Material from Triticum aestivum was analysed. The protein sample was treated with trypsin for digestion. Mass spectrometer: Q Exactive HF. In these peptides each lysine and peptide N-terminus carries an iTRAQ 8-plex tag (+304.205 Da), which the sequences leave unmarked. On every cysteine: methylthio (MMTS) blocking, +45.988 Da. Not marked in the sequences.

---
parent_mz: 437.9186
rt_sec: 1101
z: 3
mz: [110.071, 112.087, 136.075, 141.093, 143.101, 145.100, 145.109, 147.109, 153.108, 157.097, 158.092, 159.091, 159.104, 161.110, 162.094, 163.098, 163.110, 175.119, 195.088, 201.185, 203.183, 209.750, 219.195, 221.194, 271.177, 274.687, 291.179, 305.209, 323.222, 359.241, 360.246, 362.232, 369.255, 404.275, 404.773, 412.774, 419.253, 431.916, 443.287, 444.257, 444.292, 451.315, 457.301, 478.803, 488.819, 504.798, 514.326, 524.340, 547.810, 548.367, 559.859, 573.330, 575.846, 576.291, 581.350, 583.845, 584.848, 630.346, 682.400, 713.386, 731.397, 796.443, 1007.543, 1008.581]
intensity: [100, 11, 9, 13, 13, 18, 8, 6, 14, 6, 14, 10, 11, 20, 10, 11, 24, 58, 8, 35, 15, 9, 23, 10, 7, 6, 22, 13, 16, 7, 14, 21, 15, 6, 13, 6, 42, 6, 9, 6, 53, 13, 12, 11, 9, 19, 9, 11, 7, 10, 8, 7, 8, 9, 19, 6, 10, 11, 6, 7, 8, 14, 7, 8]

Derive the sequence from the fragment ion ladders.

Precursor (3+) at m/z 437.9186: neutral mass 1310.734 Da.

y series | from C-terminus | start H2O + H+ (19.018):
y1 175.119: +156.101 = R
y? 444.292: +269.173 = perhaps L/I + R (order unknown)
y? 581.350: +137.058 = H
y? 682.400: +101.050 = T
y? 796.443: +114.043 = a gap consistent with N, or G + G
From the last y ion to the intact peptide (MH+): 515.30 = perhaps N + P, after taking off the terminal +304.21 (order unknown)

b ladder, starting at 1.007 for a proton, read from the N-terminus:
b1 362.232: +361.225 = G with the terminal +304.21
b2 419.253: +57.021 = G
b4 573.330: +154.077 = perhaps G + P (order unknown)
b5 630.346: +57.016 = G
b6 731.397: +101.051 = T

b 419.253 plus y 796.443 differs from the neutral mass plus two protons by 97.05 = P
b 573.330 plus y 796.443 differs from the neutral mass plus two protons by 57.02 = G

These singly charged ions give only part of the sequence: GGPGGTH{269.173}R.

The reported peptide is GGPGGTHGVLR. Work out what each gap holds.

- GVL: calculated 269.174, observed 269.173
The whole peptide comes to 1310.736 Da, against 1310.734 measured.

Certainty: confident, 99%
Annotated peaks: y1 175.119, y4 444.292, y5 581.350, y5^2 291.179, y6 682.400, y8 796.443, b1 362.232, b2 419.253, b4 573.330, b5 630.346, b6 731.397, y1-17 158.092, y2-17 271.177, b6-18 713.386, precursor-18^3 431.916, internal-GV 157.097, internal-HG 195.088, immonium H 110.071, immonium R-17 112.087